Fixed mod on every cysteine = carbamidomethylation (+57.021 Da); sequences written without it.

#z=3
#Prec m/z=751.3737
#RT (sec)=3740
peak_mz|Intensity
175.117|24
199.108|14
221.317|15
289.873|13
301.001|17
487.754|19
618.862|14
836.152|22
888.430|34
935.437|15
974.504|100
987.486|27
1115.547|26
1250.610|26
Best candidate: ADAIRETMVQYPSGQVMTVR (prob. 90%)
PTMs: none
Protein match: Dienelactone hydrolase-like enzyme (NITMOv2_1414, A0A0K2GA41)
Species: Nitrospira moscoviensis
Measured neutral mass: 2251.099 Da
Order not shown by the fragments: A1-V9, P12-V19
Matched peaks:
974.504	y9
987.486	b9
1115.547	b10
175.117	y1
487.754	y9^2+

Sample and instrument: Sample origin: Nitrospira moscoviensis. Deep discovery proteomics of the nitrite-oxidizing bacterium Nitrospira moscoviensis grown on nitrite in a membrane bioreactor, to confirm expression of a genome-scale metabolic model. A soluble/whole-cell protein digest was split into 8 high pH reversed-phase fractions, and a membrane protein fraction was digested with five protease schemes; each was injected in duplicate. Recorded for this sample: run type: fraction series; strain: M-1; genome: NZ_CP011801.1; material: cells; medium: NOB mineral salts medium with nitrite; setting: membrane bioreactor, steady state; extract: soluble protein fraction, high pH reversed-phase fractionated; fraction: high pH fraction 5. Enzymatic digestion was performed using trypsin. Spectrometer: Q Exactive.